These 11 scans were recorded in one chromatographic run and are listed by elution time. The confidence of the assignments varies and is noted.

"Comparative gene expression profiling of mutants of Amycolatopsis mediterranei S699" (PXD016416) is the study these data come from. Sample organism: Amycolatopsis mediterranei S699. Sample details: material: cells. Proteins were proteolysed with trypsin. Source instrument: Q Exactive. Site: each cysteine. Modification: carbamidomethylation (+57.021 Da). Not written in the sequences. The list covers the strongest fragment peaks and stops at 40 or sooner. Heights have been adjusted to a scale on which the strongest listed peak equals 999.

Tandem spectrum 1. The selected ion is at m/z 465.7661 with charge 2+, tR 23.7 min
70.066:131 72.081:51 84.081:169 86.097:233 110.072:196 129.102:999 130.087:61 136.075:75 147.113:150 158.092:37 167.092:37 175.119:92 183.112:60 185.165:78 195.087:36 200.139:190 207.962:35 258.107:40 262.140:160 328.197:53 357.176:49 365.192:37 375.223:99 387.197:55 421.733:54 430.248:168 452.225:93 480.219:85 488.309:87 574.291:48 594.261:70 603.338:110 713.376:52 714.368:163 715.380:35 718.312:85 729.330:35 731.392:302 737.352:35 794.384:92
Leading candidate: AKQDILDK (confidence 99%)
Chemical formula: C40H71N11O14 | Calculated mass: 929.5182 Da | Share of listed intensity explained: 68% | Protein: Alpha-ketoglutarate decarboxylase (kgd, A0A9R0P5B5) | Residues whose order the peaks leave open: none
Fragment matches:
| m/z | ion |
|---|---|
| 84.081 | Imm-K-NH3 |
| 86.097 | Imm-L/I |
| 129.102 | y1-H2O |
| 130.087 | y1-NH3 |
| 147.113 | y1 |
| 183.112 | b2-NH3 |
| 200.139 | b2 |
| 262.140 | y2 |
| 328.197 | b3 |
| 357.176 | QDI internal |
| 375.223 | y3 |
| 421.733 | y7-NH3 2+ |
| 430.248 | y7 2+ |
| 488.309 | y4 |
| 603.338 | y5 |
| 713.376 | y6-H2O |
| 714.368 | y6-NH3 |
| 731.392 | y6 |

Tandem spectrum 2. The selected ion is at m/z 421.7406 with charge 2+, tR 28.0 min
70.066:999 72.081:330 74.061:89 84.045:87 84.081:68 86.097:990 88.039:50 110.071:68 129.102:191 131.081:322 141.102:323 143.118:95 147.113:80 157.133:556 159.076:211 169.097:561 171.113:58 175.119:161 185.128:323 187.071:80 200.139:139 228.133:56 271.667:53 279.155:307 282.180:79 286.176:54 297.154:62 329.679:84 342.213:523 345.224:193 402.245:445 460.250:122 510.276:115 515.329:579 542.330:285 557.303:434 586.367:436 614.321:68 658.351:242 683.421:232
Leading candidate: AITPDVAR (confidence 99%)
Chemical formula: C36H63N11O12 | Calculated mass: 841.4658 Da | Share of listed intensity explained: 50% | Protein: Uncharacterized protein (RAM_41610, A0A9R0P5S0) | Residues whose order the peaks leave open: A1-I2, V6-A7
Fragment matches:
| m/z | ion |
|---|---|
| 70.066 | Imm-P |
| 72.081 | Imm-V |
| 74.061 | Imm-T |
| 86.097 | Imm-L/I |
| 88.039 | Imm-D |
| 143.118 | VA-CO internal |
| 157.133 | a2 |
| 171.113 | VA internal |
| 175.119 | y1 |
| 185.128 | b2 |
| 279.155 | y5 2+ |
| 286.176 | b3 |
| 329.679 | y6 2+ |
| 345.224 | y3 |
| 460.250 | y4 |
| 557.303 | y5 |
| 658.351 | y6 |

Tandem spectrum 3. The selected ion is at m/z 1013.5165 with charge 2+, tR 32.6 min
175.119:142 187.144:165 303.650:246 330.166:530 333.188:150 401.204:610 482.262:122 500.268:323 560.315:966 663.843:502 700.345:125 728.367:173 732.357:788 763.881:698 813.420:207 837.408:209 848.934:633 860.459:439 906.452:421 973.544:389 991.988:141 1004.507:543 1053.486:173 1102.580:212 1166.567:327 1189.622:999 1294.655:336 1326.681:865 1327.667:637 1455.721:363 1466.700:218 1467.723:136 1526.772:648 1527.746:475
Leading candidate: TLDAVAEHSELKGDQVTGR (confidence 99%)
Chemical formula: C84H140N26O32 | Calculated mass: 2025.0127 Da | Share of listed intensity explained: 88% | Protein: Transaldolase (tal, A0A9R0NVB3) | Residues whose order the peaks leave open: T1-L2, G13-D14, Q15-V16, T17-G18
Fragment matches:
| m/z | ion |
|---|---|
| 175.119 | y1 |
| 187.144 | a2 |
| 330.166 | b3 |
| 333.188 | y3 |
| 401.204 | b4 |
| 482.262 | b5-H2O |
| 500.268 | b5 |
| 560.315 | y5 |
| 663.843 | y12 2+ |
| 700.345 | b7 |
| 728.367 | y13 2+ |
| 732.357 | y7 |
| 763.881 | y14 2+ |
| 813.420 | y15 2+ |
| 837.408 | b8 |
| 848.934 | y16 2+ |
| 860.459 | y8 |
| 906.452 | y17 2+ |
| 973.544 | y9 |
| 1004.507 | p-H2O 2+ |
| 1053.486 | b10 |
| 1102.580 | y10 |
| 1166.567 | b11 |
| 1189.622 | y11 |
| 1294.655 | b12 |
| 1326.681 | y12 |
| 1455.721 | y13 |
| 1466.700 | b14 |
| 1526.772 | y14 |

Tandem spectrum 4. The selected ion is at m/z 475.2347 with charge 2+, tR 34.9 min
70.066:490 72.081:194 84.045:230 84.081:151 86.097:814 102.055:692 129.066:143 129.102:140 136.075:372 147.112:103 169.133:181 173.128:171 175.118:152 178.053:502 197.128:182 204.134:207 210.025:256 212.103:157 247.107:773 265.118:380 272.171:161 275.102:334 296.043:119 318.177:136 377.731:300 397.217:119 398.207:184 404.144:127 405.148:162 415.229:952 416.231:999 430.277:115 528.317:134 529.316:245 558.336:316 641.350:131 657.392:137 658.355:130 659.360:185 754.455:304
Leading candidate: EYELPNGK (confidence 99%)
Chemical formula: C42H64N10O15 | Calculated mass: 948.4553 Da | Share of listed intensity explained: 48% | Protein: Transcription elongation factor GreA (greA, A0A9R0P5M4) | Residues whose order the peaks leave open: E1-E3
Fragment matches:
| m/z | ion |
|---|---|
| 70.066 | Imm-P |
| 84.045 | Imm-E-H2O |
| 84.081 | Imm-K-NH3 |
| 86.097 | Imm-L/I |
| 102.055 | a1 |
| 129.102 | y1-H2O |
| 136.075 | Imm-Y |
| 147.112 | y1 |
| 204.134 | y2 |
| 212.103 | PN internal |
| 265.118 | a2 |
| 275.102 | b2-H2O |
| 318.177 | y3 |
| 397.217 | y4-H2O |
| 404.144 | b3-H2O |
| 415.229 | y4 |
| 528.317 | y5 |

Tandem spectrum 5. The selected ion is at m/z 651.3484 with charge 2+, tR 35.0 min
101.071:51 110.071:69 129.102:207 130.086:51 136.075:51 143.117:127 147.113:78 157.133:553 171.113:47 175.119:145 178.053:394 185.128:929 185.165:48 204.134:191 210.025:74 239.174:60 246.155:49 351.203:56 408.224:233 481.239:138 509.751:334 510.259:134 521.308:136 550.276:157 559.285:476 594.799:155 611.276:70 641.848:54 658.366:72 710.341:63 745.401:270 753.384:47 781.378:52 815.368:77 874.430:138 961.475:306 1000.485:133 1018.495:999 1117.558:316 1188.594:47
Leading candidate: LAVGSESHLGFGK (confidence 99%)
Chemical formula: C58H92N16O18 | Calculated mass: 1300.6776 Da | Share of listed intensity explained: 81% | Protein: Cytochrome P450 (RAM_03255, A0A9R0NR85) | Residues whose order the peaks leave open: S5-E6
Fragment matches:
| m/z | ion |
|---|---|
| 110.071 | Imm-H |
| 129.102 | y1-H2O |
| 130.086 | y1-NH3 |
| 143.117 | AV-CO internal |
| 147.113 | y1 |
| 157.133 | a2 |
| 171.113 | AV internal |
| 185.128 | b2 |
| 204.134 | y2 |
| 351.203 | y3 |
| 408.224 | y4 |
| 481.239 | y9 2+ |
| 509.751 | y10 2+ |
| 521.308 | y5 |
| 550.276 | y11-H2O 2+ |
| 559.285 | y11 2+ |
| 594.799 | y12 2+ |
| 658.366 | y6 |
| 745.401 | y7 |
| 753.384 | a8 |
| 781.378 | b8 |
| 961.475 | y9 |
| 1000.485 | y10-H2O |
| 1018.495 | y10 |
| 1117.558 | y11 |
| 1188.594 | y12 |

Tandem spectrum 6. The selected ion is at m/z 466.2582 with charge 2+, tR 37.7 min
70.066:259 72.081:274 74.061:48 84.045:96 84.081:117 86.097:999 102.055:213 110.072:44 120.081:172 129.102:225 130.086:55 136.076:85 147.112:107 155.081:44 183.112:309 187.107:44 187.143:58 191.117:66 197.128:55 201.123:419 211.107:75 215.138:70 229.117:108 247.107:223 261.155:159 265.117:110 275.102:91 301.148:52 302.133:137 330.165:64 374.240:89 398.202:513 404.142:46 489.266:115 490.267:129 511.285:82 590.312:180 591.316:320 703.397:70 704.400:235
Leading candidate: EVLTDLNK (confidence 99%)
Chemical formula: C40H70N10O15 | Calculated mass: 930.5022 Da | Share of listed intensity explained: 55% | Protein: Elongation factor G (fusA, A0A9R0NRC4) | Residues whose order the peaks leave open: E1-V2
Fragment matches:
| m/z | ion |
|---|---|
| 72.081 | Imm-V |
| 74.061 | Imm-T |
| 84.045 | Imm-E-H2O |
| 84.081 | Imm-K-NH3 |
| 86.097 | Imm-L/I |
| 102.055 | a1 |
| 129.102 | y1-H2O |
| 130.086 | y1-NH3 |
| 147.112 | y1 |
| 187.143 | LT-CO internal |
| 197.128 | LT-H2O internal |
| 201.123 | a2 |
| 211.107 | b2-H2O |
| 215.138 | LT internal |
| 229.117 | b2 |
| 261.155 | y2 |
| 330.165 | LTD internal |
| 374.240 | y3 |
| 489.266 | y4 |
| 590.312 | y5 |
| 703.397 | y6 |

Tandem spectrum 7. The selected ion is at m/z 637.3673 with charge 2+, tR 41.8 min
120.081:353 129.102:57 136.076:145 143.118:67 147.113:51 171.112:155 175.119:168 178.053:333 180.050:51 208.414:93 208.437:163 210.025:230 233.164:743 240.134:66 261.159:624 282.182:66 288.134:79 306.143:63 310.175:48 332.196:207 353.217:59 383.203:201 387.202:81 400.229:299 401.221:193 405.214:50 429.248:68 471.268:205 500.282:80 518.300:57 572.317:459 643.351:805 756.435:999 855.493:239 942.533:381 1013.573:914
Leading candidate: IFASVLATAPQR (confidence 99%)
Chemical formula: C58H96N16O16 | Calculated mass: 1272.7190 Da | Share of listed intensity explained: 80% | Protein: Terpene synthase (RAM_06720, A0A9R0U6P5) | Residues whose order the peaks leave open: I1-F2, P10-Q11
Fragment matches:
| m/z | ion |
|---|---|
| 120.081 | Imm-F |
| 175.119 | y1 |
| 233.164 | a2 |
| 261.159 | b2 |
| 288.134 | FAS-H2O internal |
| 306.143 | FAS internal |
| 332.196 | b3 |
| 383.203 | y3-NH3 |
| 400.229 | y3 |
| 401.221 | b4-H2O |
| 405.214 | FASV internal |
| 471.268 | y4 |
| 500.282 | b5-H2O |
| 518.300 | b5 |
| 572.317 | y5 |
| 643.351 | y6 |
| 756.435 | y7 |
| 855.493 | y8 |
| 942.533 | y9 |
| 1013.573 | y10 |

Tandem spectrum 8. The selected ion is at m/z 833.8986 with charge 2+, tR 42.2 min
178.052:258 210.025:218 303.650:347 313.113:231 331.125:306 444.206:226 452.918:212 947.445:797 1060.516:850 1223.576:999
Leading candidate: DSQLYLDDDTAIAAR (confidence 90%)
Chemical formula: C70H111N19O28 | Calculated mass: 1665.7846 Da | Share of listed intensity explained: 77% | Protein: Amine oxidase domain-containing protein (RAM_38060, A0A9R0UCM7) | Residues whose order the peaks leave open: D1-Q3, D7-R15
Fragment matches:
| m/z | ion |
|---|---|
| 313.113 | b3-H2O |
| 331.125 | b3 |
| 444.206 | b4 |
| 947.445 | y9 |
| 1060.516 | y10 |
| 1223.576 | y11 |

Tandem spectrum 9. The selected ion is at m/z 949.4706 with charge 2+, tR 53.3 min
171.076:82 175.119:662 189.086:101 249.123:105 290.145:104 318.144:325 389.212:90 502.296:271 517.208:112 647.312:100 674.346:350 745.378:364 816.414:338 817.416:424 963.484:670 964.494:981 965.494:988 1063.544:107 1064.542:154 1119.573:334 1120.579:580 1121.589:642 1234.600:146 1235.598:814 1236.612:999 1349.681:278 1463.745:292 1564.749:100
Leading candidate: TSFTNLDGVFAAGDLVDR (confidence 99%)
Chemical formula: C83H128N22O29 | Calculated mass: 1896.9218 Da | Share of listed intensity explained: 36% | Protein: Thioredoxin reductase (RAM_47960, A0A9R0P8I3) | Residues whose order the peaks leave open: T1-S2, F3-L6, G8-V9, G13-D14
Fragment matches:
| m/z | ion |
|---|---|
| 171.076 | b2-H2O |
| 175.119 | y1 |
| 189.086 | b2 |
| 290.145 | y2 |
| 318.144 | b3-H2O |
| 389.212 | y3 |
| 502.296 | y4 |
| 674.346 | y6 |
| 745.378 | y7 |
| 816.414 | y8 |
| 963.484 | y9 |
| 1119.573 | y11 |
| 1234.600 | y12 |

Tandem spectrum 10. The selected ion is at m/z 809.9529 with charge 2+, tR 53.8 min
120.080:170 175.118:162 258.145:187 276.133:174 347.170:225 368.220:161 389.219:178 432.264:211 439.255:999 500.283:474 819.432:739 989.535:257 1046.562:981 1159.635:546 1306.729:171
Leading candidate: ALAGFLGGLGYVPVER (confidence 90%)
Chemical formula: C76H119N19O20 | Calculated mass: 1617.8879 Da | Share of listed intensity explained: 68% | Protein: 1-acyl-sn-glycerol-3-phosphate acyltransferase (RAM_05335, A0A9R0NS04) | Residues whose order the peaks leave open: A1-G4, G8-L9, G10-V12, P13-E15
Fragment matches:
| m/z | ion |
|---|---|
| 120.080 | Imm-F |
| 175.118 | y1 |
| 276.133 | AGF internal |
| 389.219 | LAGF internal |
| 500.283 | y4 |
| 819.432 | y7 |
| 989.535 | y9 |
| 1046.562 | y10 |
| 1159.635 | y11 |
| 1306.729 | y12 |

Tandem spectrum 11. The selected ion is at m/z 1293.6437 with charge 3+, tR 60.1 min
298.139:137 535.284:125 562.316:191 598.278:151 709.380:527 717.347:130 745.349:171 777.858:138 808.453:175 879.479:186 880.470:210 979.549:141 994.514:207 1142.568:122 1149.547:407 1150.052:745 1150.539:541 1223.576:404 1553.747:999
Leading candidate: EVGGPIDVLVNNAGVFPTGPTSGFPEADFDAVFTTNVK (confidence 60%); none of these (confidence 40%)
Fragment matches:
| m/z | ion |
|---|---|
| 298.139 | PEA internal |
| 535.284 | b6-H2O |
| 562.316 | y5 |
| 709.380 | y6 |
| 808.453 | y7 |
| 879.479 | y8 |
| 880.470 | b9 |
| 979.549 | b10 |
| 994.514 | y9 |
| 1149.547 | y22 2+ |
| 1150.052 | y22 2+ isotope |
| 1553.747 | y14 |